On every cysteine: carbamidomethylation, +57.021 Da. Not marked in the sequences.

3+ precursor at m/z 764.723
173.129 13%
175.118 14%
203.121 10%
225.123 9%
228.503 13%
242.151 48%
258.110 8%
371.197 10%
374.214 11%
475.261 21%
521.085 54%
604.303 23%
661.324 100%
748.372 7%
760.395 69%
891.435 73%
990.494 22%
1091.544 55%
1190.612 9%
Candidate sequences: {"LQETTTATQQVTVMVGETAQR": "secure"}
PTMs: none; Elemental formula: C94H162N28O36S; Calculated monoisotopic mass: 2291.1427 Da; Intensity explained: 83%; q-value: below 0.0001; Organism: Caulobacter vibrioides
Marked peaks: 175.118: y1; 225.123: b2-NH3; 242.151: b2; 258.110: internal-QE; 371.197: b3; 374.214: y3; 475.261: y4; 604.303: y5; 661.324: y6; 760.395: y7; 891.435: y8; 990.494: y9; 1091.544: y10; 1190.612: y11

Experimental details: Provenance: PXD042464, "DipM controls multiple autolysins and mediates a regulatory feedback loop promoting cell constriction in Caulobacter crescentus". Organism: Caulobacter vibrioides. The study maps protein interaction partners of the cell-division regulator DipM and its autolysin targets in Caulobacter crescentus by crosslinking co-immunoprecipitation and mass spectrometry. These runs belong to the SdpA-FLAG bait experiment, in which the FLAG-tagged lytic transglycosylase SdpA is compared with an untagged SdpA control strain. Sample details: strain: NA1000 derivative; material: cells; extract: anti-FLAG co-immunoprecipitation after formaldehyde crosslinking. Protease for the digest: trypsin. Mass spectrometer: Q Exactive Plus. Fragmentation method: HCD.